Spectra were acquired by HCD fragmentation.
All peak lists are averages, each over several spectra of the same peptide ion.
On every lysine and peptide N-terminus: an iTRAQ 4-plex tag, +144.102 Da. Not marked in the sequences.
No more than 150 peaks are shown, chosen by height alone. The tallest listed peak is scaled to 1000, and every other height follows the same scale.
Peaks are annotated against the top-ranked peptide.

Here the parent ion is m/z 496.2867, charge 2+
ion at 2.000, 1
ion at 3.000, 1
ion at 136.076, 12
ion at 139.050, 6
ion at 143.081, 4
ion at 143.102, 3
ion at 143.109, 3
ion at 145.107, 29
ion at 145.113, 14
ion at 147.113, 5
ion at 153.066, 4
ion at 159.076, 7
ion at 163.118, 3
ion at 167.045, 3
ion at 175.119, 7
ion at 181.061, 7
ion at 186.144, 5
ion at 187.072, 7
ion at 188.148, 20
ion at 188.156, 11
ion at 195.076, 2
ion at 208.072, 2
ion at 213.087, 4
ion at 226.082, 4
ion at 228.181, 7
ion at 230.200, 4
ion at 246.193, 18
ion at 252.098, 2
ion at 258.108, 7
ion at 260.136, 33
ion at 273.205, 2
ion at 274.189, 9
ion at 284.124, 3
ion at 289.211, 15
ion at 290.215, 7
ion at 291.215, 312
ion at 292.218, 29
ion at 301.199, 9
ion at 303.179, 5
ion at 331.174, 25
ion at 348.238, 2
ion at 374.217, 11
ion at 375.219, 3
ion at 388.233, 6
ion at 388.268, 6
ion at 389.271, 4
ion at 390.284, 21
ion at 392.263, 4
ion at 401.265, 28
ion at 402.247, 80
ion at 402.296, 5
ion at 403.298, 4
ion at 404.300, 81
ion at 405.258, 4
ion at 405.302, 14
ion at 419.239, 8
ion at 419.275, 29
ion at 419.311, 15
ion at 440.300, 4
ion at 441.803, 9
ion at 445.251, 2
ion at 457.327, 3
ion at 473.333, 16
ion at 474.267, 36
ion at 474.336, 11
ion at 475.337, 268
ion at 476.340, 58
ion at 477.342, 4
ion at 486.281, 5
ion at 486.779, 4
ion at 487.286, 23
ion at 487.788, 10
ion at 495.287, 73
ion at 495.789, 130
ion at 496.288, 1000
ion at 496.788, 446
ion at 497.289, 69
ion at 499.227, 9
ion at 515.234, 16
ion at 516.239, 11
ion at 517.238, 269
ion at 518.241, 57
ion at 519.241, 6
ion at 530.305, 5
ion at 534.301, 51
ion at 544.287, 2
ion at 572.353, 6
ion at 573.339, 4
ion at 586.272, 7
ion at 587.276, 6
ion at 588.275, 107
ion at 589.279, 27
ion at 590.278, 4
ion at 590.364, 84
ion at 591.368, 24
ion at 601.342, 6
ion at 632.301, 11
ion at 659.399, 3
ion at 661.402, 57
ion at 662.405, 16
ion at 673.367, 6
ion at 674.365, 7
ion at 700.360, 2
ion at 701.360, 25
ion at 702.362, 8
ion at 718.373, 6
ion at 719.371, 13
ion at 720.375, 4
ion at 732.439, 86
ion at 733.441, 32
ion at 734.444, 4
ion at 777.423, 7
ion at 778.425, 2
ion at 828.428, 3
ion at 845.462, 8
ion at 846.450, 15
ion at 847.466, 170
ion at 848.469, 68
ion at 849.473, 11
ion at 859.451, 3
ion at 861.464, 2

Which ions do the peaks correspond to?
y1 +K at 291.215, y2 +I at 404.300, y3 +A at 475.337, y4 +D at 590.364, y5 +A at 661.402, y6 +A at 732.439, b1 +D at 260.136, b2 +A at 331.174, b4 +AD at 517.238, b5 +A at 588.275, b6 +I at 701.360, y1-H2O at 273.205, y1-NH3 at 274.189, y3-H2O at 457.327, y4-H2O at 572.353, y4-NH3 at 573.339, b4-H2O at 499.227, a2 at 303.179, a3 at 374.217, a6 at 673.367, prec-H2O(2+) at 487.286, prec(2+) at 496.288, internal-AA at 143.081, internal-AD-CO at 159.076, internal-AD at 187.072, internal-AAD at 258.108, cleaved tag at 145.107, y1 isotope at 292.218, a3 isotope at 375.219, y2 isotope at 405.302, y3 isotope at 476.340, y3 2nd isotope at 477.342, prec-H2O(2+) isotope at 487.788, prec(2+) isotope at 496.788, prec(2+) 2nd isotope at 497.289, b4 isotope at 518.241, b4 2nd isotope at 519.241, b5 isotope at 589.279, b5 2nd isotope at 590.278, y4 isotope at 591.368, y5 isotope at 662.405, b6 isotope at 702.362, y6 isotope at 733.441, y6 2nd isotope at 734.444

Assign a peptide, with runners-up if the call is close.
DAADAIK
Est. probability: 99%

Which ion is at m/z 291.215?
The annotation at m/z 291.215 is y1, which stands for the last residue (K), charge 1+.

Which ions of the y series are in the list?
y1, y2, y3, y4, y5 and y6.